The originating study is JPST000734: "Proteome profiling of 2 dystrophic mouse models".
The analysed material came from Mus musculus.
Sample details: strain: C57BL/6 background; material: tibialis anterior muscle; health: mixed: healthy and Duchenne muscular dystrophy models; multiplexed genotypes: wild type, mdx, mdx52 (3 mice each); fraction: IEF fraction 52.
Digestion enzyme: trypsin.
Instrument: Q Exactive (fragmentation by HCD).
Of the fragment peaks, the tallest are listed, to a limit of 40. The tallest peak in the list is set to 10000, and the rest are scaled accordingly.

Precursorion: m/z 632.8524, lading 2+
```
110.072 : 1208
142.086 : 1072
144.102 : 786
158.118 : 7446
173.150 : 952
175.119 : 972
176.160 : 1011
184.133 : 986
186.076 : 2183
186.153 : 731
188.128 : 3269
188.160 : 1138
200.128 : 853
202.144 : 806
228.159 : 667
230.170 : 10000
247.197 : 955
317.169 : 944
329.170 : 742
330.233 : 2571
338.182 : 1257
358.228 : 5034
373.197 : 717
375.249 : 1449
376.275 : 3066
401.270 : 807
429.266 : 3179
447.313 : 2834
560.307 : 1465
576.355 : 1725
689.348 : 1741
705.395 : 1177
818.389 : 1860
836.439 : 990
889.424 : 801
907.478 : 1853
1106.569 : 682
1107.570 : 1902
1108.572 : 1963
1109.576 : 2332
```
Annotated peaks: y1 at 376.28, y2 at 447.31, y3 at 576.36, y4 at 705.40, y5 at 836.44, y6 at 907.48, b1 at 358.23, b2 at 429.27, b3 at 560.31, b4 at 689.35, b5 at 818.39, b6 at 889.42, a1 at 330.23, a2 at 401.27, intact tag at 230.17
Putative IDs: {"(+229.16)-QAMEEAK(+229.16)": 0.99}
Modified residues: a TMT 6/10/11-plex tag on the N-terminus and a TMT 6/10/11-plex tag on K7 | Molecular formula: C48[13C]8H95N11[15N]2O17S | Error: +0.3 ppm | Protein match: Nebulin (Neb, A0A571BF58) | Observed mass: 1263.690 Da